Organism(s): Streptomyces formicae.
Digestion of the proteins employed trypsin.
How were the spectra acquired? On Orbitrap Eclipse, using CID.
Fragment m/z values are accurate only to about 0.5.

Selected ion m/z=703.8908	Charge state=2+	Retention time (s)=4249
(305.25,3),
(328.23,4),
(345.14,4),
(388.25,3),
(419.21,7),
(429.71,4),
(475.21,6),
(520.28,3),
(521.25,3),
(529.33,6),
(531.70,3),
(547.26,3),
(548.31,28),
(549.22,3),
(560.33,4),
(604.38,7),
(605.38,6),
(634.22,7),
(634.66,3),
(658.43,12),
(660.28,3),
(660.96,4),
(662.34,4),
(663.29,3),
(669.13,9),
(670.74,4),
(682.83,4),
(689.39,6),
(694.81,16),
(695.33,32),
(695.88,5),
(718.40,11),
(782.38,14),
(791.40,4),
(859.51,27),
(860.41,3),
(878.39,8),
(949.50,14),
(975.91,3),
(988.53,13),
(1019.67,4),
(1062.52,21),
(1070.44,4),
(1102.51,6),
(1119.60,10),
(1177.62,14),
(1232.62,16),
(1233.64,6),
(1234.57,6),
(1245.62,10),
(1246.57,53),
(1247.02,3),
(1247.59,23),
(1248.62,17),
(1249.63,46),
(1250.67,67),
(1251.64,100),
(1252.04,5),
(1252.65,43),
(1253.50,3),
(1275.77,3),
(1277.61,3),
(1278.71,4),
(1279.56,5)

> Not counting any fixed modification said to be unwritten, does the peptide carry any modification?
Yes. Present: a TMTpro tag on the N-terminus and carbamidomethylation on C5.

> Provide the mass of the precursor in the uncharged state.
By the relation M = (m/z − 1.00728) × 2, M is 1405.767 Da.

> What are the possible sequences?
(+304.21)-NEGLC(+57.02)ALGLR, 0.99

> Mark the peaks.
| m/z | ion |
|---|---|
| 529.33 | y5 |
| 689.39 | y6 |
| 859.51 | y8 |
| 988.53 | y9 |
| 419.21 | b1 |
| 548.31 | b2 |
| 718.40 | b4 |
| 878.39 | b5 |
| 949.50 | b6 |
| 1062.52 | b7 |
| 1119.60 | b8 |
| 1232.62 | b9 |
| 328.23 | y3-NH3 |
| 1102.51 | b8-NH3 |
| 520.28 | a2 |
| 694.81 | prec-H2O 2+ |
| 549.22 | b2 isotope |
| 1233.64 | b9 isotope |

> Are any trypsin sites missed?
No site was missed.

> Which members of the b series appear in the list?
b1, b2, b4, b5, b6, b7, b8 and b9.